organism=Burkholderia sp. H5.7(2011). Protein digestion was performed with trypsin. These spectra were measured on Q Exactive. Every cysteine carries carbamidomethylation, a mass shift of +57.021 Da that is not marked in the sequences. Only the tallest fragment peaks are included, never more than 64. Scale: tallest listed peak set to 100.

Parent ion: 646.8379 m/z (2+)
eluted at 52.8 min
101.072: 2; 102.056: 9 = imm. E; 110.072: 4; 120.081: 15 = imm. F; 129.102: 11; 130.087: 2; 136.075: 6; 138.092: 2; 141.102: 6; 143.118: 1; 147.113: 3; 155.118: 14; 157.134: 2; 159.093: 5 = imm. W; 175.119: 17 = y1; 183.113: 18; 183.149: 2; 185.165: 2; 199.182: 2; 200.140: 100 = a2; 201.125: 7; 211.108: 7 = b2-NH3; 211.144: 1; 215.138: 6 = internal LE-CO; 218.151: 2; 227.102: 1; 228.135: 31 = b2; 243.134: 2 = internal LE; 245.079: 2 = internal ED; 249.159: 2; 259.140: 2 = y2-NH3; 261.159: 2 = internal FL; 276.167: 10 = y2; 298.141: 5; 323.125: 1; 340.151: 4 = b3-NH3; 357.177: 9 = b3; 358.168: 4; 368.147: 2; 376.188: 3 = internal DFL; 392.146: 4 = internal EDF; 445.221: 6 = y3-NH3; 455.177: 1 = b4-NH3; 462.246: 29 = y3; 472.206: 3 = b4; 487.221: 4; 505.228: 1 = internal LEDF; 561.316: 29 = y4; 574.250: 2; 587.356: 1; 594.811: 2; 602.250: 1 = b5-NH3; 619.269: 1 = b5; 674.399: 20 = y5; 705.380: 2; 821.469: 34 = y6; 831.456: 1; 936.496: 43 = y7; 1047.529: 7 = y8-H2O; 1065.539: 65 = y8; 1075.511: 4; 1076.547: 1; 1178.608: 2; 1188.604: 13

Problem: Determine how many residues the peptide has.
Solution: It contains 10 residues.

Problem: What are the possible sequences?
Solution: NLEDFLVWTR
Posterior probability: 0.99

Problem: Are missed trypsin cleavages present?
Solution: No missed sites.

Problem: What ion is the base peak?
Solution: That peak, m/z 200.140, is a2: the first 2 residues (NL), charge 1+, minus CO.